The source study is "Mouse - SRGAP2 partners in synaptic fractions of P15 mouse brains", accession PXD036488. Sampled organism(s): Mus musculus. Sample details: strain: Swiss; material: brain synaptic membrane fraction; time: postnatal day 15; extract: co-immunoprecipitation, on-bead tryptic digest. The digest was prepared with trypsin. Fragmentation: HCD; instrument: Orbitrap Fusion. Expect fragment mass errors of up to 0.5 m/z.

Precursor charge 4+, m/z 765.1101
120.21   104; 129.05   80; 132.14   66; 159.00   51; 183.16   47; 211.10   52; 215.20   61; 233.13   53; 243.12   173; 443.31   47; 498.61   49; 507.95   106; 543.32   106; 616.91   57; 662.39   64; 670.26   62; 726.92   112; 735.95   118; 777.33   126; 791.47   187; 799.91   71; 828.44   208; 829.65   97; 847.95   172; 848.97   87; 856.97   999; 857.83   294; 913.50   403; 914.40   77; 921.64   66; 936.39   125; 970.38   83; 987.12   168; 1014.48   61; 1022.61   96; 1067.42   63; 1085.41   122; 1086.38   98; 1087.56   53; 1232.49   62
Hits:
- EQKAADELEAFLGGGAPGSRHPGGGDYEEL [good]
Mods: none
Elemental formula: C131H197N37O48
Calculated monoisotopic mass: 3056.4112 Da
Matched intensity: 67%
Bonds covered: 10 of 29
Protein: Rab-like protein 6 (Rabl6, Q5U3K5)
Species: Mus musculus
Precursor neutral mass: 3056.411 Da
Fragment ions:
120.21   104 "imm. F"; 129.05   80 "none"; 132.14   66 "y1+"; 159.00   51 "none"; 183.16   47 "none"; 211.10   52 "none"; 215.20   61 "none"; 233.13   53 "none"; 243.12   173 "y2-H2O+"; 443.31   47 "b8++"; 498.61   49 "none"; 507.95   106 "b9++"; 543.32   106 "b10++"; 616.91   57 "b11++"; 662.39   64 "b20+++"; 670.26   62 "none"; 726.92   112 "none"; 735.95   118 "y14++"; 777.33   126 "none"; 791.47   187 "none"; 799.91   71 "none"; 828.44   208 "y17++"; 829.65   97 "none"; 847.95   172 "y18-H2O++"; 848.97   87 "none"; 856.97   999 "y18++"; 857.83   294 "none"; 913.50   403 "y19++"; 914.40   77 "none"; 921.64   66 "none"; 936.39   125 "y9+"; 970.38   83 "none"; 987.12   168 "y20++"; 1014.48   61 "b9+"; 1022.61   96 "y21++"; 1067.42   63 "b10-H2O+"; 1085.41   122 "b10+"; 1086.38   98 "b10+ 13C"; 1087.56   53 "none"; 1232.49   62 "b11+"